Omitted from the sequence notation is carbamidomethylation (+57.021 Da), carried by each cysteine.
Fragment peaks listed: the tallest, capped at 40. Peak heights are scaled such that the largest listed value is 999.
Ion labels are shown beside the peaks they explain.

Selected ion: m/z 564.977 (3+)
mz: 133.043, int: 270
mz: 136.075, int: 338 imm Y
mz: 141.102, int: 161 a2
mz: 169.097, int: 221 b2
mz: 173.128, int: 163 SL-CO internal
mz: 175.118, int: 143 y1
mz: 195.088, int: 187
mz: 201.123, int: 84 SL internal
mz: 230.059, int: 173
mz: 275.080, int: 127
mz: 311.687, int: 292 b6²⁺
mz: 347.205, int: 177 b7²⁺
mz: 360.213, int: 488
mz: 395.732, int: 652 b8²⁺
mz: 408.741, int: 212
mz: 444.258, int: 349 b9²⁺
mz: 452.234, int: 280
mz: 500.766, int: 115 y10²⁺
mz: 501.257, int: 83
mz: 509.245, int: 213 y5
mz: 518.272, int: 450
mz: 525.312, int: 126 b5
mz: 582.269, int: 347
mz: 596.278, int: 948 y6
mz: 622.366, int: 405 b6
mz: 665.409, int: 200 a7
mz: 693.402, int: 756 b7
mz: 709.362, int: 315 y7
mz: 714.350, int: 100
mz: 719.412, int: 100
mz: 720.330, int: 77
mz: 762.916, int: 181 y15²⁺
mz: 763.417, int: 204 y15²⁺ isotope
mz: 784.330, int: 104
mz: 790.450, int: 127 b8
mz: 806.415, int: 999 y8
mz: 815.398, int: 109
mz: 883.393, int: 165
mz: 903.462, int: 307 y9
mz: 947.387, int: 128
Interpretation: APSLRPAPPPISGGGYR
Confidence: almost certain, 99%
Modifications: none | Molecular formula: C76H121N23O21 | Share of listed intensity explained: 69% | Cleavages seen: 10 of 16 | Specificity: one end was not made by the enzyme | Order not fixed by the main ion series: A1-P2, S3-R5, G13-Y16

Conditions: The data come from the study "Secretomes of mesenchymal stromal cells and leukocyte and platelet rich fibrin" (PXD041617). Material from Homo sapiens was analysed. Sample details: material: L-PRF conditioned medium; extract: conditioned medium, 3 kDa ultrafiltration. Proteins were proteolysed with trypsin. Fragment spectra were generated by HCD and measured on LTQ Orbitrap Elite.